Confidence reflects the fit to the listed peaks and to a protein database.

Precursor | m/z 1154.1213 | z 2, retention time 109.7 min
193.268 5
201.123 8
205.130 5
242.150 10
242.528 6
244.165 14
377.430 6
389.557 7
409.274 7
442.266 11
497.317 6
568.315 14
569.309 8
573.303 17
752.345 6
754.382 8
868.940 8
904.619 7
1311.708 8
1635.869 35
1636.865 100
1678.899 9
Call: SLLQMVPLDEGASERPLQVPK (probable, 90%)
Formula: C101H171N27O32S
Precursor mass error: -1.0 ppm
Intensity explained: 28%
Bond coverage: 5 of 20
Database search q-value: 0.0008
Measured neutral mass: 2306.228 Da
Order not shown by the fragments: S1-L2, L3-Q4, P7-V19, P20-K21
Peak labels:
201.123,b2+
244.165,y2+
442.266,b4+
573.303,b5+
1635.869,y15+

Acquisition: Biological source: Homo sapiens. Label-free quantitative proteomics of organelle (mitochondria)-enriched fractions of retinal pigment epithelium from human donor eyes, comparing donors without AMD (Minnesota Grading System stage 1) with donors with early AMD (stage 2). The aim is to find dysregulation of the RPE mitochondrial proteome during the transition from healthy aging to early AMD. Proteins were cut into peptides with trypsin. The experiment used Orbitrap Fusion Lumos as its mass spectrometer.